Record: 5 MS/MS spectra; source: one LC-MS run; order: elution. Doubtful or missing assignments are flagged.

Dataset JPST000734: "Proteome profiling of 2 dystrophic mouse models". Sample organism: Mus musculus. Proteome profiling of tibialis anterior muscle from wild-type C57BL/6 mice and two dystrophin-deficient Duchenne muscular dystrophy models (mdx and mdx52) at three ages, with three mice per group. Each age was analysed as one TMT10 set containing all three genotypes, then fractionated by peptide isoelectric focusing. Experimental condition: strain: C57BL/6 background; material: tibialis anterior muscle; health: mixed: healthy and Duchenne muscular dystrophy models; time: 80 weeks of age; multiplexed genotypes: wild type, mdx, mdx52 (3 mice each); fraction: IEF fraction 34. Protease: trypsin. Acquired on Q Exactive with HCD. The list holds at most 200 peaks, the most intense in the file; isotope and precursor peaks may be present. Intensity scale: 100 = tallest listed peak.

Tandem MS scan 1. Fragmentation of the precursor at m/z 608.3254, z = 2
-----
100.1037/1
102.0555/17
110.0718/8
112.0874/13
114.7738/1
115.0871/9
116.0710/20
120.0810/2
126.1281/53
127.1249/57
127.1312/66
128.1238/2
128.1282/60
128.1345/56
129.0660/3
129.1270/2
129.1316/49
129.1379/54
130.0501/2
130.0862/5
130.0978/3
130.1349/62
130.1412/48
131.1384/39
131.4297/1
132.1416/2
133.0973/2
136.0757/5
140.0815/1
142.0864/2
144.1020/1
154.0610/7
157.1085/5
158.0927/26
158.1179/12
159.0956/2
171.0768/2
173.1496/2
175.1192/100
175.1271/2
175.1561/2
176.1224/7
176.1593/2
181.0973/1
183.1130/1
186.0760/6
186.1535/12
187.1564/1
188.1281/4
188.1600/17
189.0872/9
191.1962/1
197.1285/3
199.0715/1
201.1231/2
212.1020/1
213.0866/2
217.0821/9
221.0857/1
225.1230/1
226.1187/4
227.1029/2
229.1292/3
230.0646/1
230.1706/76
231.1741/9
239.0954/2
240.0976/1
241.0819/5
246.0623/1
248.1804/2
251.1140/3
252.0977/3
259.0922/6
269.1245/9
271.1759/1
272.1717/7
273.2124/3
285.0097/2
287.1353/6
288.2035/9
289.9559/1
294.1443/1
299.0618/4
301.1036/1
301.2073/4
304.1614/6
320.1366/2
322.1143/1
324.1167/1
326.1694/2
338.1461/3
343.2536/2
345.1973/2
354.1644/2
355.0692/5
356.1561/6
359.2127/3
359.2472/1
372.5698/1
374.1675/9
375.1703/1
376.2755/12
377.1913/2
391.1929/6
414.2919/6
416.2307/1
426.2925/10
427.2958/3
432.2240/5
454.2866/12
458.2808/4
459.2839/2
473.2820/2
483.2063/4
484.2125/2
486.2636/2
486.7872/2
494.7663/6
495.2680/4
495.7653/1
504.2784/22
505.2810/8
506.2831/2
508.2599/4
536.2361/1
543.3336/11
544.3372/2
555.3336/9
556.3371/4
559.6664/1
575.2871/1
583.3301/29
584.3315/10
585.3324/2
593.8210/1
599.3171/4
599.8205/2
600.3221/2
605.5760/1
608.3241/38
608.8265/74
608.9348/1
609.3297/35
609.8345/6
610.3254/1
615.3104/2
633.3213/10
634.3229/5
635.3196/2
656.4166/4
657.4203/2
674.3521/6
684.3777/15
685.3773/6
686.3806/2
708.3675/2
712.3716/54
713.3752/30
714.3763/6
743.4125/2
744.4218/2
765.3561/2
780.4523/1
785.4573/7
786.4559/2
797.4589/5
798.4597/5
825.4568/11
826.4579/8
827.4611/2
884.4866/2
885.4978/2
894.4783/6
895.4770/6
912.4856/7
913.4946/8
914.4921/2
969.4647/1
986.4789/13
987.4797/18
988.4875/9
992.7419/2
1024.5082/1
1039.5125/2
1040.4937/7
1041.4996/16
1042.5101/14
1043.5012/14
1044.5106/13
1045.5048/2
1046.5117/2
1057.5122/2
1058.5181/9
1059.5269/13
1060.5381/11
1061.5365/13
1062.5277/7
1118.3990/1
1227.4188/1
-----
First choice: [+229.1629]-ELE[-18.0106]EISER
ID confidence: very low
Not ruled out: [+229.1629]-E[-18.0106]LEEISER - very low; [+229.1629]-E[-18.0106]LEELSER - very low
Neutral mass: 1214.636 Da
Interpreted peaks, assuming the first: 175.1192 [y1]; 230.1706 [intact tag]; 127.1312 [reporter]; 130.1349 [reporter]; 128.1282 [reporter]; 127.1249 [reporter]; 128.1345 [reporter]; 712.3716 [b4]; 129.1379 [reporter]; 126.1281 [reporter]; 129.1316 [reporter]; 130.1412 [reporter]; 131.1384 [reporter]; 608.3241 [parent^2]; 713.3752 [b4 isotope]; 583.3301 [b3]; 158.0927 [y1-NH3]; 504.2784 [y4]; 102.0555 [Imm-E]; 684.3777 [a4]; 112.0874 [Imm-R-NH3]; 454.2866 [b2-H2O]; 825.4568 [b5]; 633.3213 [y5]; 584.3315 [b3 isotope]; 231.1741 [intact tag isotope]; 555.3336 [a3]; 374.1675 [y3-NH3]; 826.4579 [b5 isotope]; 505.2810 [y4 isotope]; 176.1224 [y1 isotope]; 912.4856 [b6]; 685.3773 [a4 isotope]; 714.3763 [b4 2nd isotope]; 287.1353 [y2-NH3]; 391.1929 [y3]; 895.4770 [b6-H2O isotope]; 894.4783 [b6-H2O]; 304.1614 [y2]; 634.3229 [y5 isotope]; 157.1085 [y1-H2O]; 797.4589 [a5]; 599.3171 [parent-H2O^2]; 556.3371 [a3 isotope]; 359.2127 [b1]; 506.2831 [y4 2nd isotope]; 599.8205 [parent-H2O^2 isotope]; 615.3104 [y5-H2O]; 159.0956 [y1-NH3 isotope]; 132.1416 [reporter isotope]; 354.1644 [int(LE[-18.0106]E)]; 600.3221 [parent-H2O^2 2nd isotope]; 128.1238 [reporter]; 129.1270 [reporter]; 686.3806 [a4 2nd isotope]; 585.3324 [b3 2nd isotope]; 486.2636 [y4-H2O]; 827.4611 [b5 2nd isotope]; 375.1703 [y3-NH3 isotope]

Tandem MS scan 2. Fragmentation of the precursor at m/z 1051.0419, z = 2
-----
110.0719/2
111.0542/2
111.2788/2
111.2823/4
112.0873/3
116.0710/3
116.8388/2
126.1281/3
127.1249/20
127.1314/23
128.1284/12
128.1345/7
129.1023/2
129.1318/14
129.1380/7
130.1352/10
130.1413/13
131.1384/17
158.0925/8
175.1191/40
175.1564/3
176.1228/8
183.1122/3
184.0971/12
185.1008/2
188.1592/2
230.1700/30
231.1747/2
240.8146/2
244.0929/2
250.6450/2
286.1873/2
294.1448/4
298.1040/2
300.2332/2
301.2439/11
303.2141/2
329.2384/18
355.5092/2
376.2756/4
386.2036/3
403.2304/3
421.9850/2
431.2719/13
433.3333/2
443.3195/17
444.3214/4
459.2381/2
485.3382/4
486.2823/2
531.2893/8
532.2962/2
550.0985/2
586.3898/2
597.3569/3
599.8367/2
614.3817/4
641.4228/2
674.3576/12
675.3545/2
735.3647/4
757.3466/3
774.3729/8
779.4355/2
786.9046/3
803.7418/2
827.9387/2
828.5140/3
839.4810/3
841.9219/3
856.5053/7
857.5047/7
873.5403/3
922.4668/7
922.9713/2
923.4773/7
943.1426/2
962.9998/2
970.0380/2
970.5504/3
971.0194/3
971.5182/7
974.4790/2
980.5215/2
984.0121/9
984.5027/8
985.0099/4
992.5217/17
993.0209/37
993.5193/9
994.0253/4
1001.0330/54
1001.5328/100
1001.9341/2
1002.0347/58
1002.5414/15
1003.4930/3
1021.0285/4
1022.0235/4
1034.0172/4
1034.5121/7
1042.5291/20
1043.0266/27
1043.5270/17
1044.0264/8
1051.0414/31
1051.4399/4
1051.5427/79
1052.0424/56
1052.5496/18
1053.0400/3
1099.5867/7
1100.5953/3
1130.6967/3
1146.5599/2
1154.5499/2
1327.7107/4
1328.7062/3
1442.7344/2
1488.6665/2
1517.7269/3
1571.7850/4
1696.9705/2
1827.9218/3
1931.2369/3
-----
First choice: [+229.1629]-VRELENEVENEQK[+100.0160]R
ID confidence: high
Mods: a TMT 6/10/11-plex tag on the N-terminus and succinylation on K13
Bonds covered: 11 of 13
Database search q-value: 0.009
Taxon: Mus musculus
Neutral mass: 2100.069 Da
Interpreted peaks: 175.1191 [y1]; 1051.0414 [parent^2]; 230.1700 [intact tag]; 1043.0266 [parent-NH3^2 isotope]; 127.1314 [reporter]; 127.1249 [reporter]; 1042.5291 [parent-NH3^2]; 329.2384 [b1]; 1043.5270 [parent-NH3^2 2nd isotope]; 131.1384 [reporter]; 129.1318 [reporter]; 130.1413 [reporter]; 128.1284 [reporter]; 301.2439 [a1]; 130.1352 [reporter]; 1044.0264 [parent-NH3^2 3rd isotope]; 531.2893 [y3]; 774.3729 [y5]; 158.0925 [y1-NH3]; 176.1228 [y1 isotope]; 128.1345 [reporter]; 856.5053 [b5]; 1099.5867 [b7]; 129.1380 [reporter]; 857.5047 [b5 isotope]; 485.3382 [b2]; 1327.7107 [b9]; 614.3817 [b3]; 386.2036 [y2-NH3]; 112.0873 [Imm-R-NH3]; 1328.7062 [b9 isotope]; 839.4810 [b5-NH3]; 828.5140 [a5]; 126.1281 [reporter]; 597.3569 [b3-NH3]; 757.3466 [y5-NH3]; 970.5504 [b6]; 1100.5953 [b7 isotope]; 403.2304 [y2]; 532.2962 [y3 isotope]; 586.3898 [a3]; 599.8367 [b8^2]; 231.1747 [intact tag isotope]

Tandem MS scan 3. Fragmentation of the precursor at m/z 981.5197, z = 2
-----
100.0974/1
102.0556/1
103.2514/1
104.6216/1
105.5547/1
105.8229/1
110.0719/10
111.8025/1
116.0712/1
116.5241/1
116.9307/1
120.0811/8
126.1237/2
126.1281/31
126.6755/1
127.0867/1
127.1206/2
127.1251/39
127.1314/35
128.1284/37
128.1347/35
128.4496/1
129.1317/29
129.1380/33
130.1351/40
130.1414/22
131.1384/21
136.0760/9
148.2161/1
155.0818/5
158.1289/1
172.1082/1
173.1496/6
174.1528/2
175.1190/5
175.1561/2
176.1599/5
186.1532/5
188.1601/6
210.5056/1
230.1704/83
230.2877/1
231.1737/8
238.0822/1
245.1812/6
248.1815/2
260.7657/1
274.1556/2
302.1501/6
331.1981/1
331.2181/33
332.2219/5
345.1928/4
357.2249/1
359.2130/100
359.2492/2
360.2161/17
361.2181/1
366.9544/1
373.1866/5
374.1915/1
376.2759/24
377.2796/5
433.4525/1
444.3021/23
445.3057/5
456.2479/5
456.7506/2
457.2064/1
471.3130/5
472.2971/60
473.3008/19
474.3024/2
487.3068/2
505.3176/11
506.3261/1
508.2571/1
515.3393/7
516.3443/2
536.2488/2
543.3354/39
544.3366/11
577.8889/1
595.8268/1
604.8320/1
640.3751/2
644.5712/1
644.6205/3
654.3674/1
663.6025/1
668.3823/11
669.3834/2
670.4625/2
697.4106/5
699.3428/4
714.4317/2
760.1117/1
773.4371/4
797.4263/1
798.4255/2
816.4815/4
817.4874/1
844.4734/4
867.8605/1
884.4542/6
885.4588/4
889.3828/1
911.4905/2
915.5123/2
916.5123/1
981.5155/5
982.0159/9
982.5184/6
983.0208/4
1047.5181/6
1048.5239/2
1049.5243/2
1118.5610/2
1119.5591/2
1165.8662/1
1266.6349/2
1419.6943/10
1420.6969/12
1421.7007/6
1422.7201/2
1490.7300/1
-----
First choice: [+229.1629]-EIAPGFAYSEYEK[+229.1629]
ID confidence: very high
Mods: a TMT 6/10/11-plex tag on the N-terminus and a TMT 6/10/11-plex tag on K13
Bonds covered: 11 of 12
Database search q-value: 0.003
Taxon: Mus musculus
Neutral mass: 1961.025 Da
Interpreted peaks: 359.2130 [b1]; 230.1704 [intact tag]; 472.2971 [b2]; 130.1351 [reporter]; 127.1251 [reporter]; 543.3354 [b3]; 128.1284 [reporter]; 127.1314 [reporter]; 128.1347 [reporter]; 331.2181 [a1]; 129.1380 [reporter]; 126.1281 [reporter]; 129.1317 [reporter]; 376.2759 [y1]; 444.3021 [a2]; 130.1414 [reporter]; 131.1384 [reporter]; 473.3008 [b2 isotope]; 360.2161 [b1 isotope]; 1420.6969 [y10 isotope]; 668.3823 [y3]; 544.3366 [b3 isotope]; 505.3176 [y2]; 1419.6943 [y10]; 136.0760 [Imm-Y]; 982.0159 [parent^2 isotope]; 120.0811 [Imm-F]; 231.1737 [intact tag isotope]; 515.3393 [a3]; 1421.7007 [y10 2nd isotope]; 1047.5181 [y6]; 982.5184 [parent^2 2nd isotope]; 884.4542 [y5]; 302.1501 [int(PGF)]; 981.5155 [parent^2]; 373.1866 [int(APGF)]; 155.0818 [int(PG)]; 377.2796 [y1 isotope]; 445.3057 [a2 isotope]; 332.2219 [a1 isotope]; 697.4106 [b5]; 885.4588 [y5 isotope]; 816.4815 [a6]; 983.0208 [parent^2 3rd isotope]; 844.4734 [b6]; 474.3024 [b2 2nd isotope]; 669.3834 [y3 isotope]; 516.3443 [a3 isotope]; 126.1237 [reporter]; 359.2492 [y1-NH3]; 127.1206 [reporter]; 915.5123 [b7]; 487.3068 [y2-H2O]; 1049.5243 [y6 2nd isotope]; 1048.5239 [y6 isotope]; 1118.5610 [y7]; 536.2488 [int(PGFAY)]; 361.2181 [b1 2nd isotope]; 916.5123 [b7 isotope]; 1490.7300 [y11]; 817.4874 [a6 isotope]; 797.4263 [y4]; 127.0867 [int(PG-CO)]; 374.1915 [int(APGF) isotope]; 102.0556 [Imm-E]

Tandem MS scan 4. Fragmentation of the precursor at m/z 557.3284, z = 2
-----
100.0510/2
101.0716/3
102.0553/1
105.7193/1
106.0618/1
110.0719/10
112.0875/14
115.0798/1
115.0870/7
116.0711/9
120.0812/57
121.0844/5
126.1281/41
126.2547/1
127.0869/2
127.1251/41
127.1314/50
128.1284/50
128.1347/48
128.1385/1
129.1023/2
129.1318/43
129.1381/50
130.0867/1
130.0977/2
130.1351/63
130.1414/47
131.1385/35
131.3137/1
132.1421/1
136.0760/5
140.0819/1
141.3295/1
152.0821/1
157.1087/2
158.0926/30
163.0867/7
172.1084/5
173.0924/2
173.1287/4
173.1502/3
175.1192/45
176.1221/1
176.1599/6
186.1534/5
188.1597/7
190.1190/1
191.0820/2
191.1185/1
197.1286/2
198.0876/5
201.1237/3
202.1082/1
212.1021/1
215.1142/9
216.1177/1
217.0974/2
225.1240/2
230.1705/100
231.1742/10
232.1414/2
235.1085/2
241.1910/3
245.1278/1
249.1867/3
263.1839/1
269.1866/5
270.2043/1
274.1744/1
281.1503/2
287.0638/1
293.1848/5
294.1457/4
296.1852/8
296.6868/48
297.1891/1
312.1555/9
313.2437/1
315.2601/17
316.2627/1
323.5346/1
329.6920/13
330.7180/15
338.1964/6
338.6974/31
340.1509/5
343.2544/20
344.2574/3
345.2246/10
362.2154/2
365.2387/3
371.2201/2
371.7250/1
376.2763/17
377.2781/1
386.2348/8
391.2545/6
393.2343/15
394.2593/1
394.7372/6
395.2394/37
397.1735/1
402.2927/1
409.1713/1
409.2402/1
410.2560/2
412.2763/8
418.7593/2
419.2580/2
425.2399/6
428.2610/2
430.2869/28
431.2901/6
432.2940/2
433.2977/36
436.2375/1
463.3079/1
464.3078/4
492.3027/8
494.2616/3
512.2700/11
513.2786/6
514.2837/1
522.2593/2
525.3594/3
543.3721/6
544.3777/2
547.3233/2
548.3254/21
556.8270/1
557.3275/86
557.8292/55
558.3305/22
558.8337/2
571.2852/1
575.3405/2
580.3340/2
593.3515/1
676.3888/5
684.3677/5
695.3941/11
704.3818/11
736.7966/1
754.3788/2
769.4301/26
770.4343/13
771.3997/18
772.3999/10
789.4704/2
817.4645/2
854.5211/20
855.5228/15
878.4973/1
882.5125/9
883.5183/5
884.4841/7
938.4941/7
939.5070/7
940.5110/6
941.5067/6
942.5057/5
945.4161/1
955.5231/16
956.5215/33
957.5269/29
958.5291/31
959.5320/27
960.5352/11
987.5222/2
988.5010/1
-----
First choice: [+229.1629]-LSLD[-18.0106]ELGR
ID confidence: moderate
Not ruled out: [+229.1629]-LSLDE[-18.0106]LGR - very low
The site of the modification is ambiguous.
Taxon: Mus musculus
Neutral mass: 1112.642 Da
Interpreted peaks, assuming the first: 230.1705 [intact tag]; 557.3275 [parent^2]; 130.1351 [reporter]; 557.8292 [parent^2 isotope]; 129.1381 [reporter]; 128.1284 [reporter]; 127.1314 [reporter]; 128.1347 [reporter]; 130.1414 [reporter]; 175.1192 [y1]; 129.1318 [reporter]; 126.1281 [reporter]; 127.1251 [reporter]; 131.1385 [reporter]; 158.0926 [y1-NH3]; 430.2869 [b2]; 769.4301 [b5]; 558.3305 [parent^2 2nd isotope]; 548.3254 [parent-H2O^2]; 854.5211 [a6]; 343.2544 [b1]; 771.3997 [y7]; 315.2601 [a1]; 855.5228 [a6 isotope]; 112.0875 [Imm-R-NH3]; 770.4343 [b5 isotope]; 345.2246 [y3]; 772.3999 [y7 isotope]; 231.1742 [intact tag isotope]; 882.5125 [b6]; 215.1142 [y2-NH3]; 412.2763 [b2-H2O]; 431.2901 [b2 isotope]; 543.3721 [b3]; 684.3677 [y6]; 883.5183 [b6 isotope]; 340.1509 [int(LD[-18.0106]E)]; 344.2574 [b1 isotope]; 525.3594 [b3-H2O]; 232.1414 [y2]; 754.3788 [y7-NH3]; 432.2940 [b2 2nd isotope]; 544.3777 [b3 isotope]; 558.8337 [parent^2 3rd isotope]; 157.1087 [y1-H2O]; 316.2627 [a1 isotope]; 402.2927 [a2]; 571.2852 [y5]; 132.1421 [reporter isotope]; 397.1735 [int(D[-18.0106]ELG)]; 176.1221 [y1 isotope]; 216.1177 [y2-NH3 isotope]; 102.0553 [Imm-E]; 128.1385 [reporter]

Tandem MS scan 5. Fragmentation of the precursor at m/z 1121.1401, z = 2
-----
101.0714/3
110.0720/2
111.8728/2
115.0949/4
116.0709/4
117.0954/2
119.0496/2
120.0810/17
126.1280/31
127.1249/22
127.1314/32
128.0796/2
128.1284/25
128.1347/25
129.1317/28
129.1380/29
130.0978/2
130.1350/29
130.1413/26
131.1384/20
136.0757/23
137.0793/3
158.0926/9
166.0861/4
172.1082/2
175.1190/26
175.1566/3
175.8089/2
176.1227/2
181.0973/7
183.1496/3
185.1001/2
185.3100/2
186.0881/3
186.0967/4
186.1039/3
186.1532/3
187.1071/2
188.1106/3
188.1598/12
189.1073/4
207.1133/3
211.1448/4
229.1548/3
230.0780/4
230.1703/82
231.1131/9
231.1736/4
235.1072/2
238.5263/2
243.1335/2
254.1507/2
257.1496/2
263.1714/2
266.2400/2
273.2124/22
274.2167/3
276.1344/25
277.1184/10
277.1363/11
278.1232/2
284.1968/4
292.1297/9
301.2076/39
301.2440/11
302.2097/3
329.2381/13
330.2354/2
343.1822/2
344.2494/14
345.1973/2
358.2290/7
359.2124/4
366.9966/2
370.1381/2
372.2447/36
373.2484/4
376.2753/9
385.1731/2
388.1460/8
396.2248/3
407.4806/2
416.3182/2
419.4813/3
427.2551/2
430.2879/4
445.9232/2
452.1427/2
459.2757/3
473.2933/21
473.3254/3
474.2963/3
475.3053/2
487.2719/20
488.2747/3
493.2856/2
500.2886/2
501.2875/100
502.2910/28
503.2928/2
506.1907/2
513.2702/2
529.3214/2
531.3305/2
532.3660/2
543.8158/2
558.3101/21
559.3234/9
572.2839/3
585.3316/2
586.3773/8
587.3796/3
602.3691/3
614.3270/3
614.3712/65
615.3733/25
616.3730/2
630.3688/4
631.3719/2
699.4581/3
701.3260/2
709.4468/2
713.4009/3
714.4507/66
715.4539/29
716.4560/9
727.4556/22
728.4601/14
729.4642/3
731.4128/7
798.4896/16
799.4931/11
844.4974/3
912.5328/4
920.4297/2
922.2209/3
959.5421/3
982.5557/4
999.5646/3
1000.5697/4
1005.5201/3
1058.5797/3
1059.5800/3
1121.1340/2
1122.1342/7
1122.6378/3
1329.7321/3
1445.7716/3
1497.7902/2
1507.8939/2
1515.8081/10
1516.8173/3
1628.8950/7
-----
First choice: [+229.1629]-AAELIANSLATAGDGLIE[+14.0157]LR
ID confidence: high
Mods: a TMT 6/10/11-plex tag on the N-terminus and methylation on E18
Bonds covered: 11 of 19
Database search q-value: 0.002
Neutral mass: 2240.266 Da
Interpreted peaks: 501.2875 [b3]; 230.1703 [intact tag]; 714.4507 [y6]; 614.3712 [b4]; 301.2076 [b1]; 372.2447 [b2]; 127.1314 [reporter]; 126.1280 [reporter]; 130.1350 [reporter]; 715.4539 [y6 isotope]; 129.1380 [reporter]; 502.2910 [b3 isotope]; 129.1317 [reporter]; 130.1413 [reporter]; 175.1190 [y1]; 128.1284 [reporter]; 615.3733 [b4 isotope]; 128.1347 [reporter]; 727.4556 [b5]; 273.2124 [a1]; 127.1249 [reporter]; 473.2933 [a3]; 131.1384 [reporter]; 798.4896 [b6]; 728.4601 [b5 isotope]; 344.2494 [a2]; 799.4931 [b6 isotope]; 158.0926 [y1-NH3]; 716.4560 [y6 2nd isotope]; 586.3773 [a4]; 912.5328 [b7]; 231.1736 [intact tag isotope]; 373.2484 [b2 isotope]; 284.1968 [int(GLI)]; 1000.5697 [b8 isotope]; 230.0780 [int(GDG)]; 229.1548 [int(IE[+14.0157]-CO)]; 186.0881 [int(AN)]; 1329.7321 [y13]; 699.4581 [a5]; 999.5646 [b8]; 1058.5797 [y10]; 729.4642 [b5 2nd isotope]; 587.3796 [a4 isotope]; 1059.5800 [y10 isotope]; 302.2097 [b1 isotope]; 274.2167 [a1 isotope]; 474.2963 [a3 isotope]; 1121.1340 [parent^2]; 1497.7902 [y15-NH3]; 257.1496 [int(IE[+14.0157])]; 176.1227 [y1 isotope]; 709.4468 [b5-H2O]; 503.2928 [b3 2nd isotope]; 616.3730 [b4 2nd isotope]; 427.2551 [int(AELI)]; 243.1335 [int(EL)]